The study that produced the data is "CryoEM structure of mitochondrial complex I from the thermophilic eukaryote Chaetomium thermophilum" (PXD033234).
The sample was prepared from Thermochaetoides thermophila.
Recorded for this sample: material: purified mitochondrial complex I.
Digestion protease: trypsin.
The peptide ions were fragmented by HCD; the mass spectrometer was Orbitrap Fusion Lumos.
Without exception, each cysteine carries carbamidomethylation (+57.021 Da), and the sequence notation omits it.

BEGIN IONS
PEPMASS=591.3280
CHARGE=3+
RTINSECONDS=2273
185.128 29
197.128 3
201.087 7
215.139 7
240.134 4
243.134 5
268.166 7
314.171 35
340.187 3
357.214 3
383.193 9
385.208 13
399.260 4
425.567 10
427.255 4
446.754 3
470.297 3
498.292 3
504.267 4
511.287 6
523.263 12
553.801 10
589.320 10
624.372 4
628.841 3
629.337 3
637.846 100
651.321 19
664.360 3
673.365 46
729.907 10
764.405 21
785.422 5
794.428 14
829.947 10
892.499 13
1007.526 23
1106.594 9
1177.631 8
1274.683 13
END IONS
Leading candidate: LAEIAPAVDKIQGGFSR [99%]
Monoisotopic mass: 1770.9628 Da
Mass error: -0.4 ppm
Intensity explained: 97%
Bond coverage: 12 of 16
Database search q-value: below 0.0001
Observed mass: 1770.962 Da
Order taken from the database: G13-R17
Peak identities: 523.263 y(5) | 651.321 y(6) | 764.405 y(7) | 892.499 y(8) | 446.754 y(8)(2+) | 1007.526 y(9) | 504.267 y(9)(2+) | 1106.594 y(10) | 553.801 y(10)(2+) | 1177.631 y(11) | 589.320 y(11)(2+) | 1274.683 y(12) | 637.846 y(12)(2+) | 673.365 y(13)(2+) | 729.907 y(14)(2+) | 794.428 y(15)(2+) | 829.947 y(16)(2+) | 185.128 b(2) | 314.171 b(3) | 427.255 b(4) | 498.292 b(5) | 628.841 y(12)-18(2+) | 629.337 y(12)-17(2+) | 664.360 y(13)-18(2+) | 785.422 y(15)-18(2+) | 399.260 a(4) | 470.297 a(5) | 201.087 internal-AE | 215.139 internal-EI-28 | 240.134 internal-APA | 243.134 internal-EI | 268.166 internal-PAV | 357.214 internal-DKI | 383.193 internal-PAVD | 385.208 internal-AEIA | 511.287 internal-PAVDK | 624.372 internal-PAVDKI